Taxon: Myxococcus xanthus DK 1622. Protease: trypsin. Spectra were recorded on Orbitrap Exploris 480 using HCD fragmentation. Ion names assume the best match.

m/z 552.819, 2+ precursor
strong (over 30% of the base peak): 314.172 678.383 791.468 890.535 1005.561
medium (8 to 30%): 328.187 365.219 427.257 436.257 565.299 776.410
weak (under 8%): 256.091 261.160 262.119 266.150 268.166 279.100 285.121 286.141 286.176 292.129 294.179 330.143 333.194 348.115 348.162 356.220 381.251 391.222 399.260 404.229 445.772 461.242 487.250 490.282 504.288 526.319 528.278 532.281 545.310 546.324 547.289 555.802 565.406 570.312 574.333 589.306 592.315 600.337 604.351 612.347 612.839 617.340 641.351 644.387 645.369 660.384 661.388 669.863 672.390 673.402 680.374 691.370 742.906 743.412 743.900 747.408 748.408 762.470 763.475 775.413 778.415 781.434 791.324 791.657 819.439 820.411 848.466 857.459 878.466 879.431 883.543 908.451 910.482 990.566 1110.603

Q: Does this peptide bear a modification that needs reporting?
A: No, none.

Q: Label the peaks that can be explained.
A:
* 365.219 = y3 +FAK
* 436.257 = y4 +A
* 565.299 = y5 +E
* 678.383 = y6 +L
* 791.468 = y7 +I
* 890.535 = y8 +V
* 445.772 = y8 2+
* 1005.561 = y9 +D
* 314.172 = b3 +VDV
* 427.257 = b4 +I
* 547.289 = y5-H2O
* 286.176 = a3
* 399.260 = a4
* 328.187 = internal-DVI
* 356.220 = internal-ILE
* 461.242 = internal-LEAF

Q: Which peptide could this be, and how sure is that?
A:
  VDVILEAFAK (confidence 0.99)

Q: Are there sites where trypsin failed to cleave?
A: No site was missed.

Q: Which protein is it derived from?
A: mannose-1-phosphate guanylyltransferase (MXAN_6501, Q1CY99), residues 200 to 209.

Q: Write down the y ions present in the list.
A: y3, y4, y5, y6, y7, y8 and y9.

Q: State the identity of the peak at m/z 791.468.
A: Assignment for m/z 791.468: y7, i.e. the last 7 residues (ILEAFAK), charge 1+.